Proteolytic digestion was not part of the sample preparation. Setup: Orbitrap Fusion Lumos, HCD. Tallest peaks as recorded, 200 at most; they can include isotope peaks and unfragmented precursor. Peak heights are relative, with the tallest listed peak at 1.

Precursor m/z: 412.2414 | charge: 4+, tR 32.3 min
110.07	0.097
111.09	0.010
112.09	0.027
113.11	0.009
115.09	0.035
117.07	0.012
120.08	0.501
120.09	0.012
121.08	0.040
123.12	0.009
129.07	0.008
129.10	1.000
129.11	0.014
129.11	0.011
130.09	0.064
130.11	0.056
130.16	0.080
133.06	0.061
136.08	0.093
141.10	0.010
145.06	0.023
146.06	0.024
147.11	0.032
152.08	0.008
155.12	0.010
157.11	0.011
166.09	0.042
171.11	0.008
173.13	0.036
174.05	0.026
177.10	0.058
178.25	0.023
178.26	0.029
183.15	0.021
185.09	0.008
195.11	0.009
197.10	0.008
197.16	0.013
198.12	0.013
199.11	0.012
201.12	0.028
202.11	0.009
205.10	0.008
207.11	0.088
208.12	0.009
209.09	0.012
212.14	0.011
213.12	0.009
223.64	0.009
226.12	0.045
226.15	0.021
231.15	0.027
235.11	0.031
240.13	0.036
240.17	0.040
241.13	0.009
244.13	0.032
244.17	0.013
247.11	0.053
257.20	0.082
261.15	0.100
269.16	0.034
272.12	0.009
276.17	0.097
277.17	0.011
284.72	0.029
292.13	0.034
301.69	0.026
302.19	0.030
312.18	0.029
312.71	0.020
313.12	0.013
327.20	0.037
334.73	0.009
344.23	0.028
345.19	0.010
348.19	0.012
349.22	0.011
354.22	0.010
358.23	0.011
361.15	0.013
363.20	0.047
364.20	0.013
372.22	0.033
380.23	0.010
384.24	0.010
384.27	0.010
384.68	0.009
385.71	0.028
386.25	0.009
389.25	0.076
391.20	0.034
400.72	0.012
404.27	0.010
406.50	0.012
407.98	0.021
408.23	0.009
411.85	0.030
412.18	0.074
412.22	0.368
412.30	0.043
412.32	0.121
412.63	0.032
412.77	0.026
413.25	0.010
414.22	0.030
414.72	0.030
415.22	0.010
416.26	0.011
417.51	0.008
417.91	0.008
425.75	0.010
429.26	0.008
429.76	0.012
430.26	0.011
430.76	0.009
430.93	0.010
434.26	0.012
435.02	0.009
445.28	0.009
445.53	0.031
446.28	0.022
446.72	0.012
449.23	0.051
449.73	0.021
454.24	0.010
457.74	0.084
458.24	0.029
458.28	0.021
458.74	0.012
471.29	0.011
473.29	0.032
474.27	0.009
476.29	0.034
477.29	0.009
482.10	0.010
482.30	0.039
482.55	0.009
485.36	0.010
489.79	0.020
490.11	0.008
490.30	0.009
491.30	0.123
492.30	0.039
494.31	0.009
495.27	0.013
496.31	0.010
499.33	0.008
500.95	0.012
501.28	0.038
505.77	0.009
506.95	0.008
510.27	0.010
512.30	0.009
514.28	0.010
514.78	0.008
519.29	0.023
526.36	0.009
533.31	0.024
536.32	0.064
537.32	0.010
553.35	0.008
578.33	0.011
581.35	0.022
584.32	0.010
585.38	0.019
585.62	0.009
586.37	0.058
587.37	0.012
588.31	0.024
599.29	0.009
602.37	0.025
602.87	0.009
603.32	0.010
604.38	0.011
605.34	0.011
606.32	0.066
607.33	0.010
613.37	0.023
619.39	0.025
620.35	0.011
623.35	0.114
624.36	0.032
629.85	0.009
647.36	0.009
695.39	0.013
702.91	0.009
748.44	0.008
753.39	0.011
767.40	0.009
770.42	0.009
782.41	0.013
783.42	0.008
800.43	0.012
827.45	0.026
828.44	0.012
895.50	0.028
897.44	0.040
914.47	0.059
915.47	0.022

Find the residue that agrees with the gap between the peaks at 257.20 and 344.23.
Measured gap 87.03 versus residue mass 87.03: a match to serine (S).

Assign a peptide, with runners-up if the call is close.
KKSFKLSGFSFKKN
Reliability: near certain, 99%
Other contenders: nothing close

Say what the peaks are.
[(129.10, "b2^2"), (120.08, "F immonium"), (491.30, "b4"), (623.35, "y5"), (261.15, "y2"), (276.17, "FK internal"), (207.11, "SF-CO internal"), (457.74, "y8^2"), (257.20, "b2"), (389.25, "y3"), (606.32, "y5-NH3"), (536.32, "y4"), (133.06, "y1"), (914.47, "y8"), (177.10, "GF-CO internal"), (449.23, "y8-NH3^2"), (363.20, "KSF internal"), (240.17, "b2-NH3"), (897.44, "y8-NH3"), (121.08, "F immonium M+1"), (492.30, "b4 M+1"), (327.20, "b3-NH3"), (173.13, "LS-CO internal"), (476.29, "SFKL internal"), (292.13, "SGF internal"), (372.22, "y3-NH3"), (624.36, "y5 M+1"), (244.13, "y2-NH3"), (473.29, "b4-H2O"), (235.11, "SF internal"), (414.22, "y7^2"), (414.72, "y7^2 M+1"), (458.24, "y8^2 M+1"), (312.18, "y5^2"), (385.71, "y6^2"), (344.23, "b3"), (201.12, "LS internal"), (301.69, "b5-NH3^2"), (827.45, "y7"), (619.39, "b5"), (602.37, "b5-NH3"), (519.29, "y4-NH3"), (145.06, "SG internal"), (915.47, "y8 M+1"), (407.98, "prec-NH3^4"), (449.73, "y8-NH3^2 M+1"), (364.20, "KSF internal M+1"), (429.76, "b8-H2O^2"), (348.19, "y12^4"), (458.74, "y8^2 M+2"), (117.07, "SG-CO internal"), (620.35, "b11-H2O^2"), (277.17, "FK internal M+1"), (430.26, "b8-NH3^2"), (753.39, "y6-NH3"), (358.23, "b6-NH3^2"), (605.34, "y5-H2O"), (578.33, "y10^2"), (345.19, "KSF-H2O internal"), (514.28, "y9^2"), (415.22, "y7^2 M+2"), (404.27, "FKK internal"), (607.33, "y5-NH3 M+1"), (537.32, "y4 M+1"), (408.23, "prec-NH3^4 M+1"), (430.76, "b8-NH3^2 M+1"), (208.12, "SF-CO internal M+1"), (505.77, "y9-NH3^2"), (474.27, "b4-NH3"), (770.42, "y6"), (512.30, "b9^2"), (477.29, "SFKL internal M+1"), (514.78, "y9^2 M+1"), (748.44, "b13-H2O^2"), (205.10, "GF internal")]